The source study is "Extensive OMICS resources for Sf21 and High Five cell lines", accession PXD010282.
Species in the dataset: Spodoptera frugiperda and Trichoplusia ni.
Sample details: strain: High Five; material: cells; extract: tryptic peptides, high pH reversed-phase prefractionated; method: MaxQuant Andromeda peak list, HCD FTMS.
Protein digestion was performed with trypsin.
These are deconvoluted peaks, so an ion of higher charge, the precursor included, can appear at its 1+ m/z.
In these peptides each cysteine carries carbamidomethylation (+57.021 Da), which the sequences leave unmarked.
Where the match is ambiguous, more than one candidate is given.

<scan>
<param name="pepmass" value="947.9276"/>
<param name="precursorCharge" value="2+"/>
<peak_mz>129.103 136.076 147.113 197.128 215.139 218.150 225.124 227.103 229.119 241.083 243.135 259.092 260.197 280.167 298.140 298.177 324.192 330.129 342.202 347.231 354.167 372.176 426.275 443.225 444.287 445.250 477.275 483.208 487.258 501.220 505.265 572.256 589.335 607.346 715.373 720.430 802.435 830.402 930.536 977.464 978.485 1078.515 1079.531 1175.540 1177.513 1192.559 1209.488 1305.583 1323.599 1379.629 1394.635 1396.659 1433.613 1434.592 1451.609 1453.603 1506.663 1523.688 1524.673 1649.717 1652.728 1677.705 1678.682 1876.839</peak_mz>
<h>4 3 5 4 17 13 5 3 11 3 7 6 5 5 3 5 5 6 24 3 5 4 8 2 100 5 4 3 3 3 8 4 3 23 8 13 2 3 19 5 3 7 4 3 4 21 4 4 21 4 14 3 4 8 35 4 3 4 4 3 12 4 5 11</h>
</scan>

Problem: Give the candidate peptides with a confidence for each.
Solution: EIEEAMNTFDRDPEAK
How sure: very high, 99%
Lower-ranked matches: none close

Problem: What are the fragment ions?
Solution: 147.113 (y(1) +K) | 218.150 (y(2) +A) | 715.373 (y(6)) | 830.402 (y(7) +D) | 977.464 (y(8) +F) | 1078.515 (y(9) +T) | 1192.559 (y(10) +N) | 1323.599 (y(11) +M) | 1394.635 (y(12) +A) | 1523.688 (y(13) +E) | 1652.728 (y(14) +E) | 243.135 (b(2) +EI) | 372.176 (b(3) +E) | 501.220 (b(4) +E) | 572.256 (b(5) +A) | 1451.609 (b(12)) | 1677.705 (b(14) +PE) | 129.103 (y(1)-H2O) | 1175.540 (y(10)-NH3) | 1305.583 (y(11)-H2O) | 1506.663 (y(13)-NH3) | 225.124 (b(2)-H2O) | 354.167 (b(3)-H2O) | 483.208 (b(4)-H2O) | 1433.613 (b(12)-H2O) | 1434.592 (b(12)-NH3) | 215.139 (a(2)) | 1649.717 (a(14)) | 227.103 (int. PE) | 241.083 (int. EE-H2O) | 259.092 (int. EE) | 298.140 (int. PEA) | 330.129 (int. EEA)

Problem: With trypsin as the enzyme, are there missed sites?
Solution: 1: after R11.